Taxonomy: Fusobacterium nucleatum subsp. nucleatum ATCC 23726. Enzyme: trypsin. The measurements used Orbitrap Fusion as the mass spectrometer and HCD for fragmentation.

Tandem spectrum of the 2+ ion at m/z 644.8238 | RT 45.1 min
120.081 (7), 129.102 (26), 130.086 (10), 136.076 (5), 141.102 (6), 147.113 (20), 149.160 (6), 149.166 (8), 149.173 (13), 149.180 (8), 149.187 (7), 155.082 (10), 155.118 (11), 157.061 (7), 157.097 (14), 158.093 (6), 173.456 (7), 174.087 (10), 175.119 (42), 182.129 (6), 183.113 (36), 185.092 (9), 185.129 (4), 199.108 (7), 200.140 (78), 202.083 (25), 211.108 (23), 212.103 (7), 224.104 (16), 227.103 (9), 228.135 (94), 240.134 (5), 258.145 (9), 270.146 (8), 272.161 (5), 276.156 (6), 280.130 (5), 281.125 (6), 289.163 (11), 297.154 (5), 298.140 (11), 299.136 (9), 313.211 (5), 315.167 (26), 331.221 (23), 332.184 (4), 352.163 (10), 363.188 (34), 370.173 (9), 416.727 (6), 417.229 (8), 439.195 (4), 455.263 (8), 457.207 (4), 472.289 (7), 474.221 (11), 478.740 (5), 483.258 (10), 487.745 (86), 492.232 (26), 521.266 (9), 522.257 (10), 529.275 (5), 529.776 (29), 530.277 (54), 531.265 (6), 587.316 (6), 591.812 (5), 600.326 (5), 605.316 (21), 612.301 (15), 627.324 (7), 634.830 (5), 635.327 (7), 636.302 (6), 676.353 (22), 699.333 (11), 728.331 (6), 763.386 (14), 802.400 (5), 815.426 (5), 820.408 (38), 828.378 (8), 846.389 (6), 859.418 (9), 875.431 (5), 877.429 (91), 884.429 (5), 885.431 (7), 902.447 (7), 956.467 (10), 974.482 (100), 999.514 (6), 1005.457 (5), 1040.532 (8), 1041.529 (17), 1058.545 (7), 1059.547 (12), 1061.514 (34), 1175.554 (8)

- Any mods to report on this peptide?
  The answer is no.

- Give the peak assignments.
  147.113 y(1) +K
276.156 y(2) +E
363.188 y(3) +S
492.232 y(4) +E
605.316 y(5) +L
676.353 y(6) +A
763.386 y(7) +S
820.408 y(8) +G
877.429 y(9) +G
974.482 y(10) +P
487.745 y(10)++
1061.514 y(11) +S
531.265 y(11)++
1175.554 y(12) +N
228.135 b(2) +IN
315.167 b(3) +S
129.102 y(1)-H2O
130.086 y(1)-NH3
258.145 y(2)-H2O
474.221 y(4)-H2O
802.400 y(8)-H2O
859.418 y(9)-H2O
956.467 y(10)-H2O
478.740 y(10)-H2O++
522.257 y(11)-H2O++
211.108 b(2)-NH3
297.154 b(3)-H2O
298.140 b(3)-NH3
200.140 a(2)
155.082 internal PG
157.097 internal SP-CO
174.087 internal NS-CO
185.092 internal SP
185.129 internal AL
202.083 internal NS
212.103 internal PGG
272.161 internal SAL
281.125 internal NSP-H2O
299.136 internal NSP
370.173 internal PGGSA
483.258 internal PGGSAL

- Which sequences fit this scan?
  INSPGGSALESEK (0.99)

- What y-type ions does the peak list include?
  y1, y2, y3, y4, y5, y6, y7, y8, y9, y10, y11 and y12.

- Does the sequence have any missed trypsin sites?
  No, none.

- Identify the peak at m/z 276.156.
  The peak at m/z 276.156 belongs to y(2), i.e. the last 2 residues (EK), charge 1+.